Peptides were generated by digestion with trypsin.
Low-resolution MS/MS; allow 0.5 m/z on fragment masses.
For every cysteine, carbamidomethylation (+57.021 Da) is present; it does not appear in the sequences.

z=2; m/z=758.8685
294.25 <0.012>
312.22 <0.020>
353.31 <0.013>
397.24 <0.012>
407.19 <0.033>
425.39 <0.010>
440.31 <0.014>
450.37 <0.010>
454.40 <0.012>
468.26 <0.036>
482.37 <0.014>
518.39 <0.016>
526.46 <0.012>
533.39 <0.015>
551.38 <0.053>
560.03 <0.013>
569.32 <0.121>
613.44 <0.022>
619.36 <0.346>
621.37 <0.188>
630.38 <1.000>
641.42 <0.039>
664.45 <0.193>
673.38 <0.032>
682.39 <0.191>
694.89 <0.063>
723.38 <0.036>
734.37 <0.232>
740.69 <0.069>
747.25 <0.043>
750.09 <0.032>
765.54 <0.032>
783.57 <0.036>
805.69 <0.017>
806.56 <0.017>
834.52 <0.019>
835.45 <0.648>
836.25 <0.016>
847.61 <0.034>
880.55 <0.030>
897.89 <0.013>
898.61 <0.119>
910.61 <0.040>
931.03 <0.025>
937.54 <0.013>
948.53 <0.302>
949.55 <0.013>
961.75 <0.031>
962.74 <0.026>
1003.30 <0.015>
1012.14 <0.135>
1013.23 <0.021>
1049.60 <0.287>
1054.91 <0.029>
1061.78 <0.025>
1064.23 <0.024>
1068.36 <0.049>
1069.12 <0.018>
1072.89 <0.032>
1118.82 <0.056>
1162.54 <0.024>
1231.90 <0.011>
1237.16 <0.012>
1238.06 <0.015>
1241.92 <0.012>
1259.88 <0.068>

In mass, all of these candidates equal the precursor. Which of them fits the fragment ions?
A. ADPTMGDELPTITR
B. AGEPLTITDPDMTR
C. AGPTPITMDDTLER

B (AGEPLTITDPDMTR).

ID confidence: very strong
Identified fragments:
407.19,y3
619.36,y5
734.37,y6
835.45,y7
948.53,y8
1049.60,y9
1162.54,y10
1259.88,y11
630.38,y11++
694.89,y12++
723.38,y13++
468.26,b5
569.32,b6
682.39,b7
783.57,b8
898.61,b9
621.37,y11-H2O++
551.38,b6-H2O
664.45,b7-H2O
765.54,b8-H2O
880.55,b9-H2O
750.09,p-H2O++
949.55,y8 isotope